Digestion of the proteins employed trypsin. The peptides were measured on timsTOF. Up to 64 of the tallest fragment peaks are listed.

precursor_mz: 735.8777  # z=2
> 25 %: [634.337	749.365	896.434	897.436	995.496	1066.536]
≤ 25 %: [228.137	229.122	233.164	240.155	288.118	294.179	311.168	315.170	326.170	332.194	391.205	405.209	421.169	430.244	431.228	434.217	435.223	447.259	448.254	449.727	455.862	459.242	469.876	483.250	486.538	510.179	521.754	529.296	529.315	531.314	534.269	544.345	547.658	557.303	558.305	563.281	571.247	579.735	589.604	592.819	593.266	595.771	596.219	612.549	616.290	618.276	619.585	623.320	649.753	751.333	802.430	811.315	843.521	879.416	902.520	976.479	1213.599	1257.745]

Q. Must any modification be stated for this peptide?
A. No modifications to list.

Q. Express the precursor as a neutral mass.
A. Multiplying (m/z − 1.00728) by 2 gives a neutral mass of 1469.741 Da.

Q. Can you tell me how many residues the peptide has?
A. 14 amino acid residues.

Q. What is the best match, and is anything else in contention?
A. GSIFAVFDSIESAK
Conf.: very high

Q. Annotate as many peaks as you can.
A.
int ESA: 288.118
int IFA: 332.194
b4: 405.209
y4: 434.217
y5-H2O: 529.296
b6-H2O: 557.303
y6: 634.337
y7: 749.365
y8-NH3: 879.416
y8: 896.434
y8 iso1: 897.436
y9: 995.496
y10: 1066.536
y11: 1213.599

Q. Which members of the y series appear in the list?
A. y4, y6, y7, y8, y9, y10 and y11.

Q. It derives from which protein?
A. Lupus La protein homolog (SSB, P10881), residues 152 to 165.

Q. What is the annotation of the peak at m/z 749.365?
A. The peak at m/z 749.365 is the ion y7, which here means the last 7 residues (DSIESAK), charge 1+.

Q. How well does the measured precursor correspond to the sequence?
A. Since the calculated m/z is 735.8774, the error works out to +0.4 ppm.